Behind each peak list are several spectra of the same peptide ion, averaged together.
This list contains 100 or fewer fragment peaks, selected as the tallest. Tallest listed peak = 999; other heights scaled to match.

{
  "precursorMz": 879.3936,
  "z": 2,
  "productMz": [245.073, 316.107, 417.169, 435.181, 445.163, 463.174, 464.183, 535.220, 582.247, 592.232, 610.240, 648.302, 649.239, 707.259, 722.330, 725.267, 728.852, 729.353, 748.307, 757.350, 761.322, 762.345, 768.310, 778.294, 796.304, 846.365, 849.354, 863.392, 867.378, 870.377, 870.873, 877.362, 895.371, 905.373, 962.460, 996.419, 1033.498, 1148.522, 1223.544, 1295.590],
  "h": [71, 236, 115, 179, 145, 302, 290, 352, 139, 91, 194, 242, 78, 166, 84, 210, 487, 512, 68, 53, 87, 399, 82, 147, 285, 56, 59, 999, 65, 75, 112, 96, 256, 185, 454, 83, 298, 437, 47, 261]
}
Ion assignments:
y3 +C[Carbamidomethyl]ER 464.183
y4 +A 535.220
y5 +L 648.302
y6 +N 762.345
y7 +T 863.392
y8 +V 962.460
y9 +A 1033.498
y10 +D 1148.522
y11 +F 1295.590
y13^2 +AF 757.350
b2 +ED 245.073
b3 +A 316.107
b4 +F 463.174
b5 +F 610.240
b6 +D 725.267
b7 +A 796.304
b8 +V 895.371
b9 +T 996.419
b11 +NL 1223.544
y7-17 846.365
b4-18 445.163
b5-18 592.232
b6-18 707.259
b7-18 778.294
b8-18 877.362
a4 435.181
a5 582.247
a7 768.310
a8 867.378
precursor-18^2 870.377
precursor-17^2 870.873
Top candidate: EDAFFDAVTNLAC[Carbamidomethyl]ER - high
Modifications: carbamidomethylation on C13
Elemental formula: C75H112N20O27S

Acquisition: Species: Zea mays. Tandem mass spectra were obtained by CID.